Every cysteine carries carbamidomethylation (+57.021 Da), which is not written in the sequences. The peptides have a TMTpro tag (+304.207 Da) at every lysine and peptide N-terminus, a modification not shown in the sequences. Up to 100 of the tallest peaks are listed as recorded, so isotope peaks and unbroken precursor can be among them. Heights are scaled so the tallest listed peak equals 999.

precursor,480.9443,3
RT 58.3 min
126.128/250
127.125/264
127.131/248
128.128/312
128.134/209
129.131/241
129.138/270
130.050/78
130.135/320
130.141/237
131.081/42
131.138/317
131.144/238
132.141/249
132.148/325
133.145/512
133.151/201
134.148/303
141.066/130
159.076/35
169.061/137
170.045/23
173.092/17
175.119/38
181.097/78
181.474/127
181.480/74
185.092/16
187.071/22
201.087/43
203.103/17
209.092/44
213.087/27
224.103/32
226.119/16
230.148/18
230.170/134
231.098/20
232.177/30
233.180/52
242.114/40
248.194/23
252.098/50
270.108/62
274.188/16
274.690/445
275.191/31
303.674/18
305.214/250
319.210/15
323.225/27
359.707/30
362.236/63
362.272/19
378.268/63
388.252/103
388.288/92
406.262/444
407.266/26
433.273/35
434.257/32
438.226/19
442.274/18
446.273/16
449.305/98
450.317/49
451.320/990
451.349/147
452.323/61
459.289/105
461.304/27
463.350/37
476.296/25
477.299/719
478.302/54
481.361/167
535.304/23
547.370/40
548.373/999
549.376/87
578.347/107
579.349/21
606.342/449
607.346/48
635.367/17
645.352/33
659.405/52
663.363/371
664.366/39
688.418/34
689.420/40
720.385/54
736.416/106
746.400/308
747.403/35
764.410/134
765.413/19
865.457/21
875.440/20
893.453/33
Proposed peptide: TAEGTEPK
Conf.: 0.99
Modified residues: only the fixed ones
Formula: C50[13C]14H107N11[15N]4O21
Calculated mass: 1439.8117 Da
Explained intensity: 84%
Cleavages seen: 7 of 7
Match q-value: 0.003
Source protein: Ankyrin-2 (Ank2, Q8C8R3)
Position in protein: 2350-2357
Taxon: Mus musculus
Stretches of unproven order: none
Peak identities: 126.128 tag reporter, 127.125 tag reporter, 127.131 tag reporter, 128.128 tag reporter, 128.134 tag reporter, 129.131 tag reporter, 129.138 tag reporter, 130.135 tag reporter, 130.141 tag reporter, 131.081 int GT-CO, 131.138 tag reporter, 131.144 tag reporter, 132.141 tag reporter, 132.148 tag reporter, 133.145 tag reporter, 133.151 tag reporter, 134.148 tag reporter, 141.066 int GT-H2O, 159.076 int GT, 169.061 int EG-H2O, 173.092 int AE-CO, 187.071 int EG, 201.087 int AE, 203.103 int TE-CO, 213.087 int TE-H2O, 231.098 int TE, 274.690 y_2^2, 275.191 y_2^2+i, 305.214 intact tag, 378.268 a_1, 406.262 b_1, 407.266 b_1+i, 449.305 a_2, 451.320 y_1, 452.323 y_1+i, 459.289 b_2-H2O, 477.299 b_2, 478.302 b_2+i, 548.373 y_2, 549.376 y_2+i, 578.347 a_3, 579.349 a_3+i, 606.342 b_3, 607.346 b_3+i, 635.367 a_4, 645.352 b_4-H2O, 659.405 y_3-H2O, 663.363 b_4, 664.366 b_4+i, 736.416 a_5, 746.400 b_5-H2O, 747.403 b_5-H2O+i, 764.410 b_5, 765.413 b_5+i, 865.457 a_6, 875.440 b_6-H2O, 893.453 b_6

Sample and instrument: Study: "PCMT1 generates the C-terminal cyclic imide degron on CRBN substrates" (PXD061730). The study covers Homo sapiens and Mus musculus. Sample conditions: run type: fraction series; material: hippocampus; tmt channels: wild type and Crbn knockout mice (4 each); fraction: 10. Protease for the digest: trypsin. The spectra come from Orbitrap Eclipse, and fragmentation was by HCD.